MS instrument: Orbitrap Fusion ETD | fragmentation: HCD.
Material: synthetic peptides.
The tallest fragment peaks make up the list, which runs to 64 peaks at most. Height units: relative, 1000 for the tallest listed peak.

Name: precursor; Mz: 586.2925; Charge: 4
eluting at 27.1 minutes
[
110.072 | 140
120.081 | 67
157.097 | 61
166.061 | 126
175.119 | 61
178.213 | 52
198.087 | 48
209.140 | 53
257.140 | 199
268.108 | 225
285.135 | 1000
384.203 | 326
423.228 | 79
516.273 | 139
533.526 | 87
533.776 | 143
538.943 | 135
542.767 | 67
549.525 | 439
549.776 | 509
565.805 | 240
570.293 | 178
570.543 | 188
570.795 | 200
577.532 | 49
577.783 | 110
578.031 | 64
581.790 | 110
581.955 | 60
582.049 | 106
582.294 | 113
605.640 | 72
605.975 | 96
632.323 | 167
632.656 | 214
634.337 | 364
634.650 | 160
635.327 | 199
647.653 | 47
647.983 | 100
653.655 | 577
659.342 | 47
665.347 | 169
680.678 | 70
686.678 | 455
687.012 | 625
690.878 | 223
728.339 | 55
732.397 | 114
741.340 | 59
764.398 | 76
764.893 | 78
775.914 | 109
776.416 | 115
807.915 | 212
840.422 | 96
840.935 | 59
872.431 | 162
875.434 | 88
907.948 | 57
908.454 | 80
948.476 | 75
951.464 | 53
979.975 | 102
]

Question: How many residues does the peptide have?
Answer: Residue count: 21.

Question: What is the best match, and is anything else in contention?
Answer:
#1 FHVGSAESM(ox)LHVRPGGYTPQR | almost certain

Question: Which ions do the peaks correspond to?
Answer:
mz,ion
285.135,b_2
687.012,y_19(3+) M+1
653.655,y_18(3+)
549.776,y_20(4+) M+1
686.678,y_19(3+)
549.525,y_20(4+)
634.337,y_11(2+)
384.203,b_3
565.805,y_10(2+)
690.878,y_12(2+)
807.915,y_14(2+)
570.795,prec-64(4+) M+2
257.140,a_2
570.543,prec-64(4+) M+1
570.293,prec-64(4+)
872.431,y_15(2+)
634.650,y_17(3+)
110.072,immonium H
516.273,y_9(2+)
538.943,y_14(3+)
776.416,y_14-64(2+) M+1
732.397,y_13-64(2+)
582.294,prec-18(4+) M+2
581.790,prec-18(4+)
775.914,y_14-64(2+)
582.049,prec-18(4+) M+1
979.975,y_18(2+)
605.975,y_16(3+) M+1
875.434,y_8
908.454,y_16(2+) M+1
423.228,y_11(3+)
764.893,y_13(2+) M+1
764.398,y_13(2+)
605.640,y_16(3+)
120.081,immonium F
175.119,y_1
157.097,internal-VG
581.955,y_15(3+)
907.948,y_16(2+)
728.339,b_7
951.464,y_17(2+)